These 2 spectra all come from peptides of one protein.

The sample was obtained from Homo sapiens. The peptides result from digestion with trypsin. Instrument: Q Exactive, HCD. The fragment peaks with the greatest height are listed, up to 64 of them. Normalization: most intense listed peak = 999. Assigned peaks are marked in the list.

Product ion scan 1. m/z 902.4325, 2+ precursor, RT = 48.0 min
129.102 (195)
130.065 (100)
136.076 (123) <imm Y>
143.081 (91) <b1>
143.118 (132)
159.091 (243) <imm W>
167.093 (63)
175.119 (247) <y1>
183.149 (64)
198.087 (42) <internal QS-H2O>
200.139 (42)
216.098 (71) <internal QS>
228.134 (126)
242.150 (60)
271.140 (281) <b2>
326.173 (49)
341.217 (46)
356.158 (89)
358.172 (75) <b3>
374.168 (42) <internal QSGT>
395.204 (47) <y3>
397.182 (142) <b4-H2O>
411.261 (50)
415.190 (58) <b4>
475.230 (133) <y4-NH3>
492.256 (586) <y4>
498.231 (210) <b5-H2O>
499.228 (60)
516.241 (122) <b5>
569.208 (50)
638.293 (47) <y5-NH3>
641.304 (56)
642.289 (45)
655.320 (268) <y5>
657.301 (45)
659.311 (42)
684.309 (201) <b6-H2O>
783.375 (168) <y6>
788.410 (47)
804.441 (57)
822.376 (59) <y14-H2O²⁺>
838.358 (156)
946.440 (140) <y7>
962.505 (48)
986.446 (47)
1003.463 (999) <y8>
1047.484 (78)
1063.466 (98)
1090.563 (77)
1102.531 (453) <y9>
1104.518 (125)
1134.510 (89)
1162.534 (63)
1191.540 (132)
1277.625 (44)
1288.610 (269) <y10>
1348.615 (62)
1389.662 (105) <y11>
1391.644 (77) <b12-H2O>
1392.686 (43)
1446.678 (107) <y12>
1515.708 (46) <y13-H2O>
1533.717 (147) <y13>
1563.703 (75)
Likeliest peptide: [Carbamyl]-VQSGTWVGYQYPGYR
Reliability: fairly high, 90%

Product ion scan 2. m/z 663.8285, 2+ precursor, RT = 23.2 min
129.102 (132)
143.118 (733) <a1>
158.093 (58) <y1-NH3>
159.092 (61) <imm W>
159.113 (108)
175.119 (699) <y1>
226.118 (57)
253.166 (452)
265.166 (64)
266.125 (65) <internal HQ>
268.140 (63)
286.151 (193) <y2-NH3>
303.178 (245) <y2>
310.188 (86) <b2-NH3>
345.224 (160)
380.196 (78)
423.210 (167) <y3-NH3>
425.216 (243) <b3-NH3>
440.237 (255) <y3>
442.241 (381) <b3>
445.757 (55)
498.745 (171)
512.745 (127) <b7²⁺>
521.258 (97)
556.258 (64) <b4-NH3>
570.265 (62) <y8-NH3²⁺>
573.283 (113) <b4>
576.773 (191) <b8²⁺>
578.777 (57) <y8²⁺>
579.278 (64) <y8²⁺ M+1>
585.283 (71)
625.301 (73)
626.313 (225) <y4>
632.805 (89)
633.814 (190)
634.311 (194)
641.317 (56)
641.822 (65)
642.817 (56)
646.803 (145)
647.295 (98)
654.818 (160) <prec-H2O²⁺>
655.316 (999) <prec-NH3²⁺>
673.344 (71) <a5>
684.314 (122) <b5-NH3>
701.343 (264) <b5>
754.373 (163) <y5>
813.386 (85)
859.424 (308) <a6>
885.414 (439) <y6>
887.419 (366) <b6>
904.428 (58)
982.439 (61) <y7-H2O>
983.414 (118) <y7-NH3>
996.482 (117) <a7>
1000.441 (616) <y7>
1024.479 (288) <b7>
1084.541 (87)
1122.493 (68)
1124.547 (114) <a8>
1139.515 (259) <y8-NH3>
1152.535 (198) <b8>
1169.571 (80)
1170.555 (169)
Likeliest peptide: [Carbamidomethyl]-IRDMQWHQR
Reliability: fairly high, 90%

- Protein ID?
  Beta-crystallin B2 (CRYBB2, P43320).

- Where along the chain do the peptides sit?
  VQSGTWVGYQYPGYR (146-160), IRDMQWHQR (190-198).

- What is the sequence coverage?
  Sequence coverage is 12% (24 of 205 residues).